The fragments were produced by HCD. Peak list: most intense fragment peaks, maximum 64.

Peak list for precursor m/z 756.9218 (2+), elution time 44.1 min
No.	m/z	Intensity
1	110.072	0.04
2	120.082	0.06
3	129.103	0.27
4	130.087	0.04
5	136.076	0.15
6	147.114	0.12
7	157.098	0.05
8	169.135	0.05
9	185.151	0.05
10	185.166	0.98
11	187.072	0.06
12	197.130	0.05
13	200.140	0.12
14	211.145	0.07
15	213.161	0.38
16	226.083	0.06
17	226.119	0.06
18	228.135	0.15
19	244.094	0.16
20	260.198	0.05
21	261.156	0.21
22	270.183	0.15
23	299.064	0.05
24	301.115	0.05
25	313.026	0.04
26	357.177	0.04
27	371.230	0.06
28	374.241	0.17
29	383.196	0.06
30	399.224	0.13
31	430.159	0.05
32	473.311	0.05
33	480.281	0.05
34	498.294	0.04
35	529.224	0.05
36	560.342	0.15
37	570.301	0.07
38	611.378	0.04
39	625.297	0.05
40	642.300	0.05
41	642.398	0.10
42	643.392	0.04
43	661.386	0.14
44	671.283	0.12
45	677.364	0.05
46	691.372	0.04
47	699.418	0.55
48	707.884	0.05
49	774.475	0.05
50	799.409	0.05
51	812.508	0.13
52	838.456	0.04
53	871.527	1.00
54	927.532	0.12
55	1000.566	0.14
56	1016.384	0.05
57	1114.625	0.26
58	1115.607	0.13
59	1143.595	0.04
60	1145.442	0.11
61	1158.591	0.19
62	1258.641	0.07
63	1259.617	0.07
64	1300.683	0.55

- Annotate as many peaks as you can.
  y1 +K	147.114
y2 +N	261.156
y3 +L	374.241
y4 +V	473.311
y5 +S	560.342
y6 +T	661.386
y7 +L	774.475
y8 +P	871.527
y9 +E	1000.566
y10 +N	1114.625
y12 +GE	1300.683
b2 +VI	213.161
b3 +G	270.183
b4 +E	399.224
b6 +NE	642.300
y1-H2O	129.103
y1-NH3	130.087
a2	185.166
a4	371.230
int(GE)	187.072
int(LN-CO)	200.140
int(PL)	211.145
int(EN-H2O)	226.083
int(LN)	228.135
int(EN)	244.094
int(GEN)	301.115
int(GENE)	430.159
int(PLTSV)	498.294
int(PLTSVL)	611.378

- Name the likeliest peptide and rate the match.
  VIGENEPLTSVLNK (0.99)

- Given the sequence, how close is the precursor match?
  The error is +6.3 ppm relative to the theoretical m/z of 756.9170.

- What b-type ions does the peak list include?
  b2, b3, b4 and b6.

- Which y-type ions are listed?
  y1, y2, y3, y4, y5, y6, y7, y8, y9, y10 and y12.